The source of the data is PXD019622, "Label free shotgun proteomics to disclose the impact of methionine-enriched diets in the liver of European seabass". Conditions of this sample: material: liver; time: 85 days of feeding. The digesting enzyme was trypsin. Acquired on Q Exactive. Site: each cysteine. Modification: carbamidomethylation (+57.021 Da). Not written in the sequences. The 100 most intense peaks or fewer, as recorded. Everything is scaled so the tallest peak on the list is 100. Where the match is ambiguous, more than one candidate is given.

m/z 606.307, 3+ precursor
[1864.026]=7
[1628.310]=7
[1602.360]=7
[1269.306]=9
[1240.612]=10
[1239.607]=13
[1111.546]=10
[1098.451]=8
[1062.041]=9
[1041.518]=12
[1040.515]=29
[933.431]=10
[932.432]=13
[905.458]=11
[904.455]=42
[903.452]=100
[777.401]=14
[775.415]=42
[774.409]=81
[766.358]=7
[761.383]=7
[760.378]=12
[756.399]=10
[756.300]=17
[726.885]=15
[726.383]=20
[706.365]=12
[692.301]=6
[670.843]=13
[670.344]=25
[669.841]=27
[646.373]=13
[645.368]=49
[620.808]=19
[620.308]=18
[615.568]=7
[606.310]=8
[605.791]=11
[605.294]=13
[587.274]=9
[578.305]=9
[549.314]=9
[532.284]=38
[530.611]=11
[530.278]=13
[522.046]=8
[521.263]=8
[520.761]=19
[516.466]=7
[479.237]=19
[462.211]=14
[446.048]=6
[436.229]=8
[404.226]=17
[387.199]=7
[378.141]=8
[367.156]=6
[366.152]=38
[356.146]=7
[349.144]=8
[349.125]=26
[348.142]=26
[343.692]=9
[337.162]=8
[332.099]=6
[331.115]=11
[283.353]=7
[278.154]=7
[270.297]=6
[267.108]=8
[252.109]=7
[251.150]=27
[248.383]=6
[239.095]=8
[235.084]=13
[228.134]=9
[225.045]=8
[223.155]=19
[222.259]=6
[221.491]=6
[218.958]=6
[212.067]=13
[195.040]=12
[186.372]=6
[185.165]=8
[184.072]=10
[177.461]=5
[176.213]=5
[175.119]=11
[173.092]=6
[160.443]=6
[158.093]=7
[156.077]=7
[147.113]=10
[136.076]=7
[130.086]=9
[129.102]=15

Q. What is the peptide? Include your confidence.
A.
- NNHLVGAAHEELQQTR | very high

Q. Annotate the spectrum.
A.
903.452	y7
774.409	y6
645.368	y5
904.455	y7 isotope
775.415	y6 isotope
366.152	b3
532.284	y4
1040.515	y8
669.841	y12 2+
251.150	internal HL
348.142	b3-H2O
349.125	b3-NH3
670.344	y12 2+ isotope
726.383	y13 2+
520.761	y8 2+
479.237	b4
620.808	y11 2+ isotope
223.155	internal HL-CO
620.308	y11 2+
404.226	y3
726.885	y13 2+ isotope
777.401	b8
462.211	b4-NH3
1239.607	y11
212.067	b2-NH3
670.843	y12 2+ 2nd isotope
646.373	y5 isotope
530.278	y14 3+
1041.518	y8 isotope
760.378	b8-NH3
706.365	b7
175.119	y1
905.458	y7 2nd isotope
530.611	y14 3+ isotope
1111.546	y9
1240.612	y11 isotope
756.399	y6-H2O
578.305	b5
228.134	internal VGA
521.263	y8 2+ isotope
337.162	internal GAAH
349.144	b3-H2O isotope
606.310	precursor 3+
267.108	internal HE
761.383	b8-NH3 isotope
158.093	y1-NH3
387.199	y3-NH3
252.109	internal NH
367.156	b3 isotope